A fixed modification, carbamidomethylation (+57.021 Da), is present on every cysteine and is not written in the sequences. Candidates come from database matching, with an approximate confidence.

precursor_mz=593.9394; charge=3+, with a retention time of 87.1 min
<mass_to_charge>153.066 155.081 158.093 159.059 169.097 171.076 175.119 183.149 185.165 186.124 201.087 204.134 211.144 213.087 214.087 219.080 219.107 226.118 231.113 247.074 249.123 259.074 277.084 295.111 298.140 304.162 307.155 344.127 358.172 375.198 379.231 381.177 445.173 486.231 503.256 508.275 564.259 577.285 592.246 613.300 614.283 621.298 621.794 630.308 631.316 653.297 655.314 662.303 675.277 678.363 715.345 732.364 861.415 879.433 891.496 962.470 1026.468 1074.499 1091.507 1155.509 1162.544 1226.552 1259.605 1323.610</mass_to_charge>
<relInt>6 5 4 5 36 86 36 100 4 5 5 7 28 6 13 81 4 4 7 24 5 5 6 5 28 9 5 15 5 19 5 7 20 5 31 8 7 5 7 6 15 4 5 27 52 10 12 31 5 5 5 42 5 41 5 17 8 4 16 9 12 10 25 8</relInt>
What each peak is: y(1) 175.119, y(2) 304.162, y(3) 375.198, y(4) 503.256, y(5) 631.316, y(6) 732.364, y(7) 879.433, y(8) 1026.468, y(9) 1155.509, y(10) 1226.552, y(11) 1323.610, y(11)++ 662.303, b(2) 247.074, b(3) 344.127, y(1)-NH3 158.093, y(3)-NH3 358.172, y(4)-NH3 486.231, y(5)-H2O 613.300, y(5)-NH3 614.283, y(5)-H2O++ 307.155, y(7)-H2O 861.415, y(8)-CH4SO 962.470, y(9)-CH4SO 1091.507, y(10)-CH4SO 1162.544, y(11)-CH4SO 1259.605, y(11)-CH4SO++ 630.308, y(11)-H2O++ 653.297, a(2) 219.080, internal PA 169.097, internal PI-CO 183.149, internal AE 201.087, internal PI 211.144, internal FT-H2O 231.113, internal FT 249.123, internal EM[+15.9949]-H2O 259.074, internal EM[+15.9949] 277.084, internal M[+15.9949]F 295.111, internal PAE 298.140, internal PIPA 379.231, internal PAEM[+15.9949] 445.173, internal PIPAE 508.275, internal PAEM[+15.9949]F 592.246, internal PIPAEM[+15.9949] 655.314
ID: DMPIPAEM[+15.9949]FTQQAER (confidence 99%)
Mass error: -0.2 ppm; Matched intensity: 81%; Source protein: Trigger factor (tig, Q1LM61); Protein positions: 344-358; Taxon: Cupriavidus metallidurans; Neutral mass: 1778.796 Da

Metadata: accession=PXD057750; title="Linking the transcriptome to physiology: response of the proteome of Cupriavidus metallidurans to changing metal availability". The sample was sourced from Cupriavidus metallidurans CH34. Sample details: medium: Tris-buffered mineral salt medium with sodium gluconate. The protease used was trypsin. Acquisition: HCD on Orbitrap Exploris 480.